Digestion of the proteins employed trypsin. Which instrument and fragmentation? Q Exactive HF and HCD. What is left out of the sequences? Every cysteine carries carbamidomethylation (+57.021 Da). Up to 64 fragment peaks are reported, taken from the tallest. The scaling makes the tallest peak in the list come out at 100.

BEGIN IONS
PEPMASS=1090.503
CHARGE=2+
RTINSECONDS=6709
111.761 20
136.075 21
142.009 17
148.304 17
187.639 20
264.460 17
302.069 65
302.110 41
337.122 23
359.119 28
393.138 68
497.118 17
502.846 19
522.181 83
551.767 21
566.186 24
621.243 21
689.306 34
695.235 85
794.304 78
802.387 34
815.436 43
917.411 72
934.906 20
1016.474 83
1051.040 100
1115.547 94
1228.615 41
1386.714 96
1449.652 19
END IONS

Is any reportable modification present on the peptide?
Yes. Present: acetylation on the N-terminus.

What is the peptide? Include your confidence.
[Acetyl]-MYGGDEVSAIVVDLGSHTCK
Estimated confidence: secure, 99%
Also possible: -

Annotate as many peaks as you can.
136.08 Imm-Y, 337.12 b2, 359.12 int. GGDE, 393.14 int. YGGD, 566.19 b5, 689.31 y6, 695.24 b6, 794.30 b7, 802.39 y7, 917.41 y8, 1016.47 y9, 1115.55 y10, 1228.62 y11, 1386.71 y13

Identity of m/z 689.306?
What appears at m/z 689.306 is y6, namely the last 6 residues (GSHTCK), charge 1+.

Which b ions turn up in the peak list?
b2, b5, b6 and b7.